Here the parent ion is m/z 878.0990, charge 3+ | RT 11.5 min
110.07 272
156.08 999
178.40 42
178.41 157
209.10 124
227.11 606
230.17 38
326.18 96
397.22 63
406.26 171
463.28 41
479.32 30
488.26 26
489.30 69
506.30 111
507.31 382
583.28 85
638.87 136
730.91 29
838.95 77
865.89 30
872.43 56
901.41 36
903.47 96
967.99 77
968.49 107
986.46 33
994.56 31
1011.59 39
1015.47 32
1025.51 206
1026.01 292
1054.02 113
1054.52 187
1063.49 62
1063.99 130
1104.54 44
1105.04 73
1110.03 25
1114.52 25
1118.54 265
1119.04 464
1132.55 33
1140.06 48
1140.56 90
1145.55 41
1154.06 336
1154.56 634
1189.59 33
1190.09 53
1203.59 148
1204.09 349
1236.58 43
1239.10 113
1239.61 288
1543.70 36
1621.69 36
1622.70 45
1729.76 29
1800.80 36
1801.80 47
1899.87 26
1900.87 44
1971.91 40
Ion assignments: 156.08 y1 +H; 227.11 y2 +A; 326.18 y3 +V; 397.22 y4 +A; 583.28 y6 +GE; 1621.69 y16; 1063.49 y21 2+; 406.26 b1 +[TMTpro]-T; 507.31 b2 +T; 1011.59 b7; 506.30 b7 2+; 638.87 b10 2+ +PPA; 730.91 b12 2+ +PS; 838.95 b14 2+ +SE; 903.47 b15 2+ +E; 967.99 b16 2+ +E; 1025.51 b17 2+ +D; 1054.02 b18 2+ +G; 1118.54 b19 2+ +E; 1154.06 b20 2+ +A; 1203.59 b21 2+ +V; 1239.10 b22 2+ +A; 209.10 y2-H2O; 489.30 b2-H2O; 994.56 b7-NH3; 1110.03 b19-NH3 2+; 1145.55 b20-NH3 2+; 479.32 a2; 872.43 parent-NH3 3+; 110.07 Imm-H; 968.49 b16 2+ isotope; 1026.01 b17 2+ isotope; 1054.52 b18 2+ isotope; 1063.99 y21 2+ isotope; 1119.04 b19 2+ isotope; 1154.56 b20 2+ isotope; 1204.09 b21 2+ isotope; 1239.61 b22 2+ isotope; 1622.70 y16 isotope
Likeliest peptide: [TMTpro]-TTPPPGRPPAPSSEEEDGEAVAH (very high)
Modifications: a TMTpro tag on the N-terminus
Molecular formula: C106[13C]7H175N29[15N]2O41
Theoretical neutral mass: 2631.2737 Da
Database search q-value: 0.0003
Source protein: Protein LRATD2 (LRATD2, Q96KN1)
Position in protein: 288-310
Taxon: Homo sapiens
Precursor neutral mass: 2631.275 Da
Stretches of unproven order: P3-R7, P8-A10, P11-S12, S13-E14

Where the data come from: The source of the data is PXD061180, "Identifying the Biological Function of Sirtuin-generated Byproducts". Source organism: Homo sapiens. Conditions of this sample: strain: HCT116; material: cell lysate; extract: soluble fraction after 48-58 °C heat gradient; multiplexed treatments: water control, O-acetyl-ADP-ribose, ADP-ribose, nicotinamide, NAD, AMP (1 mM each). Protein cleavage by trypsin. Instrument and fragmentation method: Orbitrap Fusion Lumos, HCD.